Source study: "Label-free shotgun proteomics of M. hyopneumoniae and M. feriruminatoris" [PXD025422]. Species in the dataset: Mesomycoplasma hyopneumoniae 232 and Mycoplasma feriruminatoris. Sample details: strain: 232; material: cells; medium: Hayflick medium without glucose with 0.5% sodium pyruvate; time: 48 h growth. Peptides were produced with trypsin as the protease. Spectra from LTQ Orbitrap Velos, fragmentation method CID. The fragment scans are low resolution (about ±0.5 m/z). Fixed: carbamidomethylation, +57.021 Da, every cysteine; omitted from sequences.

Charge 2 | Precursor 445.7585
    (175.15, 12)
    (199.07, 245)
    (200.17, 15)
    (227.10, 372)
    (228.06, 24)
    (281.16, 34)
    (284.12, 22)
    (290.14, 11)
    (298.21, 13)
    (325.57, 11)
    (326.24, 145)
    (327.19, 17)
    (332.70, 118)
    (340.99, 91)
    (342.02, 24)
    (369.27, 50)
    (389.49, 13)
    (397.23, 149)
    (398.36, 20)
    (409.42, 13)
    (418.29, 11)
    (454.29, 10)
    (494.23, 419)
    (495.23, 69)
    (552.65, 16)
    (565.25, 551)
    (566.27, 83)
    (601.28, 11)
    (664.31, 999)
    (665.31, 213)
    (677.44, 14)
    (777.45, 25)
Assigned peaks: 199.07 = a2, 227.10 = b2, 290.14 = y2, 326.24 = b3, 332.70 = y6 2+, 369.27 = a4, 397.23 = b4, 398.36 = b4 iso1, 454.29 = b5, 494.23 = y4, 495.23 = y4 iso1, 565.25 = y5, 566.27 = y5 iso1, 664.31 = y6, 665.31 = y6 iso1, 777.45 = y7
Peptide matches:
* LLVAGFDR (99%)
Elemental formula: C41H67N11O11; Precursor mass error: +0.3 ppm; Matched intensity: 91%; Bonds covered: 6 of 7; Protein: Lysine--tRNA ligase (lysS, Q4A8F8); Residues: 233-240; Observed mass: 889.502 Da; Order not fixed by the main ion series: D7-R8